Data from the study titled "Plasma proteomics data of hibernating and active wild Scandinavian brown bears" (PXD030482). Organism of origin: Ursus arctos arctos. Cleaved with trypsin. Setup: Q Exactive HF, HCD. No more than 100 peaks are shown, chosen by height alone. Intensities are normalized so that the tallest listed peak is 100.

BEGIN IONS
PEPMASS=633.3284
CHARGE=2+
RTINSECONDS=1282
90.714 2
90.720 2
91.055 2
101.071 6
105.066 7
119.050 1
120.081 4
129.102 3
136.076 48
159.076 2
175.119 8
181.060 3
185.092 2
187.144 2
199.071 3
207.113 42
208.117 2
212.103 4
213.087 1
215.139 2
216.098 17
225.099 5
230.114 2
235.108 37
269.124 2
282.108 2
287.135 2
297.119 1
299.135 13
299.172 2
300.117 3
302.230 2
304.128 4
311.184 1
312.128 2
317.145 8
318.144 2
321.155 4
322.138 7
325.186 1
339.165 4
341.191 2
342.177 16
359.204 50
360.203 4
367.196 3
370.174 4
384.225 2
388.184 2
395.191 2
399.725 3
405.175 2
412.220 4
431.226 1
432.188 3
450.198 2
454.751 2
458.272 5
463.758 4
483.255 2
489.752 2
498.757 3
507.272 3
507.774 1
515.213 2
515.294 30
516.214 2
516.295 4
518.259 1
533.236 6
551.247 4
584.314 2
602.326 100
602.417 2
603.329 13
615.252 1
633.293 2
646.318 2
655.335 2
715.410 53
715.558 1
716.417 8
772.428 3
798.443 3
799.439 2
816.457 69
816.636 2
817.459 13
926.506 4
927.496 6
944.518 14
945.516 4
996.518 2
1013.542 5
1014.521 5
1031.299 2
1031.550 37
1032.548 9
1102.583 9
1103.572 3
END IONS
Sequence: YASQTISGVPSR 99%
Elemental formula: C54H88N16O19
Intensity explained: 86%
Cleavages seen: 10 of 11
Precursor neutral mass: 1264.642 Da
Fragment matches: y6 = 602.33; y8 = 816.46; y7 = 715.41; y3 = 359.20; Y immonium = 136.08; a2 = 207.11; y10 = 1031.55; b2 = 235.11; y5 = 515.29; int SQ = 216.10; y3-NH3 = 342.18; y9 = 944.52; y8 13C = 817.46; int SQT-H2O = 299.14; y6 13C = 603.33; y10 13C = 1032.55; y11 = 1102.58; y1 = 175.12; int SQT = 317.15; y7 13C = 716.42; b3 = 322.14; y9-NH3 = 927.50; Q immonium = 101.07; b5-H2O = 533.24; y4 = 458.27; y10-H2O = 1013.54; y10-NH3 = 1014.52; y5 13C = 516.30; int QT-H2O = 212.10; y9 13C = 945.52; y9-H2O = 926.51; b5 = 551.25; b3-H2O = 304.13; y9-H2O++ = 463.76; y10-H2O++ = 507.27; y8-H2O++ = 399.73; y8-H2O = 798.44; b4-H2O = 432.19; b6-H2O = 646.32; int PS = 185.09; b4 = 450.20; int QT = 230.11; int ASQ-H2O = 269.12; int ASQ = 287.14; int AS = 159.08; a2 13C = 208.12; int ASQT = 388.18; y3-H2O = 341.19; int TI = 215.14; int TI-CO = 187.14; y6-H2O = 584.31; y10-H2O++ 13C = 507.77